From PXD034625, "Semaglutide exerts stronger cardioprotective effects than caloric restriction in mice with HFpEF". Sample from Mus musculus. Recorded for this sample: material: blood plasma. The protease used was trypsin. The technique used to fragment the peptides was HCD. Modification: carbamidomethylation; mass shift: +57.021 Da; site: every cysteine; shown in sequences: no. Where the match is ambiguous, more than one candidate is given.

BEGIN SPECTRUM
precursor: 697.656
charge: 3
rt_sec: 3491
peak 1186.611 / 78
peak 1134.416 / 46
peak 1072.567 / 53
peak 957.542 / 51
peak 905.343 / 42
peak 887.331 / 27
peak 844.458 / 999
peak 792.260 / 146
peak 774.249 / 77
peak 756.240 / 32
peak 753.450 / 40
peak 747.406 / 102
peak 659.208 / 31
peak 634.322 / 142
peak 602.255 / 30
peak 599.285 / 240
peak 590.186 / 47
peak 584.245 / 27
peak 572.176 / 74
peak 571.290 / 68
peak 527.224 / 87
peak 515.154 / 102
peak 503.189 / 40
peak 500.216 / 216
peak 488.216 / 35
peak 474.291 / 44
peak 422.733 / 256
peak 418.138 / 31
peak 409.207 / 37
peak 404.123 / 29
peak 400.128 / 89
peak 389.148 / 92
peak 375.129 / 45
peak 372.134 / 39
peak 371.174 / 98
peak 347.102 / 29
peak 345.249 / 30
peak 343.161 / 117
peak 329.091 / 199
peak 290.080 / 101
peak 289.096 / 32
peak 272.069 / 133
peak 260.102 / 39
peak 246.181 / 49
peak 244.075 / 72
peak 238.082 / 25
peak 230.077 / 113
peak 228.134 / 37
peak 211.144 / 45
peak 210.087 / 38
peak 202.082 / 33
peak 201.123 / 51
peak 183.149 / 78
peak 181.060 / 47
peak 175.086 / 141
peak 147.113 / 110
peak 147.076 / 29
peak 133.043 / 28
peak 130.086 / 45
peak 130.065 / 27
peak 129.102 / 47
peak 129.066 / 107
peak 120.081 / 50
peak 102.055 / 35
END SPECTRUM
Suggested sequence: ECGADGW(ox)INDIPLCEVVK
Confidence: probable
PTMs: oxidation on W7
Formula: C89H139N23O31S2
Theoretical neutral mass: 2089.9449 Da
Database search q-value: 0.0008
Neutral mass: 2089.946 Da
Assigned peaks: a1 = 102.06, GA internal = 129.07, y1-H2O = 129.10, y1-NH3 = 130.09, C(cam) immonium = 133.04, y1 = 147.11, IP-CO internal = 183.15, ND-CO internal = 202.08, IP internal = 211.14, IN internal = 228.13, ND internal = 230.08, y2 = 246.18, GW(ox) internal = 260.10, b2-H2O = 272.07, CGA internal = 289.10, b2 = 290.08, b3-H2O = 329.09, IND internal = 343.16, y3 = 345.25, b3 = 347.10, PLC internal = 371.17, DGW(ox) internal = 375.13, CEV internal = 389.15, b4-H2O = 400.13, CGAD internal = 404.12, b4 = 418.14, y7++ = 422.73, y4 = 474.29, DGW(ox)I internal = 488.22, PLCE internal = 500.22, b5-H2O = 515.15, b6-H2O = 572.18, b6 = 590.19, PLCEV internal = 599.29, y5 = 634.32, y6 = 747.41, b7-H2O = 774.25, b7 = 792.26, y7 = 844.46, b8-H2O = 887.33, b8 = 905.34, y8 = 957.54, y9 = 1072.57, b10 = 1134.42, y10 = 1186.61